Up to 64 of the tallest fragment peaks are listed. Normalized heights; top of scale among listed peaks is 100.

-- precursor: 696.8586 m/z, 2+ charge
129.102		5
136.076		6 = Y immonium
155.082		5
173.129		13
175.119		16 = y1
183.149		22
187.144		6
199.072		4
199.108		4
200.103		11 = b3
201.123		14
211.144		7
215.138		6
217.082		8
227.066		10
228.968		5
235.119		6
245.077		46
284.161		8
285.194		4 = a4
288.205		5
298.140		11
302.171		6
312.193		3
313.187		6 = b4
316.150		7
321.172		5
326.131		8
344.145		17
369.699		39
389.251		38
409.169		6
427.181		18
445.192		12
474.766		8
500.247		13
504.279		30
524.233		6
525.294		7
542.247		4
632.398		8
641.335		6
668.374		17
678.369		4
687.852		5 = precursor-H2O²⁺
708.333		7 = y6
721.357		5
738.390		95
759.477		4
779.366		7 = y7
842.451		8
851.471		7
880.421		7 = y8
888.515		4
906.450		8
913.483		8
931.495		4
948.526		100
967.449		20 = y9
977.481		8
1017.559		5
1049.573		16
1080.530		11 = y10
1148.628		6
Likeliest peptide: GAALLSTAGPYSER
P(correct): 0.90
Alternative assignments: none found
Mods: none
Share of listed intensity explained: 12%
Backbone bonds with an ion: 7 of 13
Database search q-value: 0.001
Precursor neutral mass: 1391.703 Da

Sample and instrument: Conditions of this sample: organism: Metallosphaera javensis; material: whole cells; treatment: none (host monoculture). Enzyme: trypsin. Fragmentation by HCD; spectra measured on Orbitrap Exploris 480.